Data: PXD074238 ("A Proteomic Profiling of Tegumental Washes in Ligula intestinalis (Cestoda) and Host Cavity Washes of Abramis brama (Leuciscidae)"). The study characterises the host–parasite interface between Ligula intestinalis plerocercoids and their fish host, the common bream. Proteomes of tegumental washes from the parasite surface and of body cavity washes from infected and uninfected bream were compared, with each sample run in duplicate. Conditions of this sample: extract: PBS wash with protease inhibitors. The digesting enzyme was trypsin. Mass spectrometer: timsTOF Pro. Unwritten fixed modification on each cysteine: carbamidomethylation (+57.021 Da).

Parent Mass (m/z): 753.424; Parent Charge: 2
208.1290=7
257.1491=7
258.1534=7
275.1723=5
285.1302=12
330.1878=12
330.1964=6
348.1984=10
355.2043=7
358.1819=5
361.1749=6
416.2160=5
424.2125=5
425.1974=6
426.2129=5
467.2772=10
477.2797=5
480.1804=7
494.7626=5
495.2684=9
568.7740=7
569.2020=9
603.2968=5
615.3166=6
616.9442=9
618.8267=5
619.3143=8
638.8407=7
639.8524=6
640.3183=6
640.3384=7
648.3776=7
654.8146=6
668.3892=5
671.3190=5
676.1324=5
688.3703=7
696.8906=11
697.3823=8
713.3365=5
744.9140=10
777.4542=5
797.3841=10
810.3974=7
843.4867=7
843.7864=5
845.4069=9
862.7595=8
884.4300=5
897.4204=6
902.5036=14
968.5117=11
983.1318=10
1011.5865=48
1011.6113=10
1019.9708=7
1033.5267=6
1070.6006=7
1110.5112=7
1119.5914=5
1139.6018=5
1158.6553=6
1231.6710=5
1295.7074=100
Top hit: IPHFPANLEVLQK
Reliability: almost certain, 98%
PTMs: none; Intensity explained: 41%; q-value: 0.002; Observed mass: 1504.833 Da
Fragment assignments: 1295.7074 is y11+ | 1011.5865 is y9+ | 696.8906 is y12++ | 348.1984 is b3+ | 467.2772 is a4+ | 744.9140 is parent-NH3++ | 495.2684 is b4+ | 843.4867 is y7+ | 688.3703 is y12-NH3++ | 1158.6553 is y10+ | 639.8524 is y11-NH3++ | 330.1964 is b3-H2O+ | 275.1723 is y2+ | 1231.6710 is b11+